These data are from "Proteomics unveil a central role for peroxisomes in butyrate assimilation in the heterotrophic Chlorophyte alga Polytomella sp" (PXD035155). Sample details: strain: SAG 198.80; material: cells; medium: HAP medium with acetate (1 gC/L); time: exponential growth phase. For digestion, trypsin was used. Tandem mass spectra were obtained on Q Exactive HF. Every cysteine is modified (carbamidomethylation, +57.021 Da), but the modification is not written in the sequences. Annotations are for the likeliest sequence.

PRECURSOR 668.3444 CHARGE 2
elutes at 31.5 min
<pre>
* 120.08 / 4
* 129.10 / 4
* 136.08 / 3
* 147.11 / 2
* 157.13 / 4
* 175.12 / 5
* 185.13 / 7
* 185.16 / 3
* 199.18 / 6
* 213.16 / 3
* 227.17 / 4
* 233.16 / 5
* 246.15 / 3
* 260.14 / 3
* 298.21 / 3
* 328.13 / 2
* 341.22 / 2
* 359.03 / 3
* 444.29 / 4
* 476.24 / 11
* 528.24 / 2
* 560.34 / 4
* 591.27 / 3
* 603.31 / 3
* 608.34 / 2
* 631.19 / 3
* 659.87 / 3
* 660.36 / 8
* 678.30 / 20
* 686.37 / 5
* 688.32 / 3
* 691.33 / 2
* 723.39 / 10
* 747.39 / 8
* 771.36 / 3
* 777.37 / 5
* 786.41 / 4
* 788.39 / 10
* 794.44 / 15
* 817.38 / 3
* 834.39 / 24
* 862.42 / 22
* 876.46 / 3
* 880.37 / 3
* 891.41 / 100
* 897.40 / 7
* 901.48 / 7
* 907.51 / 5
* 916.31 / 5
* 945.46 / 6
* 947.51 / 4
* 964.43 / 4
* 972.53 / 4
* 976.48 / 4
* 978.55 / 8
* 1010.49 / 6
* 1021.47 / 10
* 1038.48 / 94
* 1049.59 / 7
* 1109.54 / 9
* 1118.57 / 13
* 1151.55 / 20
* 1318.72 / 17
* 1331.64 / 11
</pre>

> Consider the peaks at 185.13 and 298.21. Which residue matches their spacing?
They sit 113.08 apart, and that matches leucine or isoleucine (L/I) (residue mass 113.08).

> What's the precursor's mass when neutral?
That works out to 1334.674 Da: (m/z − 1.00728) × 2.

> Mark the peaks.
m/z 120.08: imm(F)
m/z 157.13: a2
m/z 175.12: y1
m/z 185.13: b2
m/z 199.18: internal LL-CO
m/z 227.17: internal LL
m/z 246.15: y2
m/z 298.21: b3
m/z 476.24: y4
m/z 591.27: y5
m/z 678.30: y6
m/z 777.37: y7
m/z 834.39: y8
m/z 891.41: y9
m/z 1038.48: y10

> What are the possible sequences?
ALLFGGVSDTEAR
Conf.: 0.99

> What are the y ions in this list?
y1, y2, y4, y5, y6, y7, y8, y9 and y10.